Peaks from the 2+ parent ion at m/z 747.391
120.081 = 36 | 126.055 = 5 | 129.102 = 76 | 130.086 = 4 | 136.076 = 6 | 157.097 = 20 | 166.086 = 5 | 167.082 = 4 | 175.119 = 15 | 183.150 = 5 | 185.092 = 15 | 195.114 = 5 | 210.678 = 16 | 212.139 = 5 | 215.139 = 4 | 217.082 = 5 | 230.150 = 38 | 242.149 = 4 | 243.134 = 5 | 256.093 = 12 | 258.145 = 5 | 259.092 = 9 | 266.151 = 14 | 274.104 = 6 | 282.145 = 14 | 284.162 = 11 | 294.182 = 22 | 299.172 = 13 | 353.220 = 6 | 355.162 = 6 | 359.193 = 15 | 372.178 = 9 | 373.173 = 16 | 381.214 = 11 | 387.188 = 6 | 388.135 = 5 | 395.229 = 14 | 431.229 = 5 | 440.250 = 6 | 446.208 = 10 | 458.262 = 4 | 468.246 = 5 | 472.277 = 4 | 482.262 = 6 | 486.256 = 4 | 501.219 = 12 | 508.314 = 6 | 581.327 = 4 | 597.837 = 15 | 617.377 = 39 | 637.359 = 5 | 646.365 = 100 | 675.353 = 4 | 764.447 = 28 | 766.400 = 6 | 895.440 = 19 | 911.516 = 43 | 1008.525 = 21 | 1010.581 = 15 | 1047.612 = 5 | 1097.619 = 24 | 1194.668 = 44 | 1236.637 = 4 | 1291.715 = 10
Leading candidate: VGTDLLEEEITKF (confidence 99%)
Modified residues: none; Calculated monoisotopic mass: 1492.7661 Da; Explained intensity: 40%; Bonds covered: 11 of 12; Source protein: Elongation factor 1-delta (EEF1D, P29692); Protein positions: 254-266; Protein's organism: Homo sapiens; Observed mass: 1492.767 Da; Specificity: one end was not made by the enzyme
Peak assignments: 120.081 = immonium F | 129.102 = a2 | 157.097 = b2 | 166.086 = y1 | 230.150 = a3 | 256.093 = internal GTD-H2O | 258.145 = b3 | 274.104 = internal GTD | 294.182 = y2 | 355.162 = b4-H2O | 372.178 = internal LEE | 373.173 = b4 | 387.188 = internal GTDL | 388.135 = internal EEE | 395.229 = y3 | 458.262 = a5 | 468.246 = b5-H2O | 472.277 = internal EITK | 486.256 = b5 | 501.219 = internal LEEE | 508.314 = y4 | 581.327 = b6-H2O | 637.359 = y5 | 766.400 = y6 | 895.440 = y7 | 1008.525 = y8 | 1236.637 = y10

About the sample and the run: Organism of origin: Homo sapiens. The sample: material: brain microvessels; extract: tryptic peptides (FASP). The proteins had been digested by trypsin. Run on Q Exactive HF, fragmented with HCD.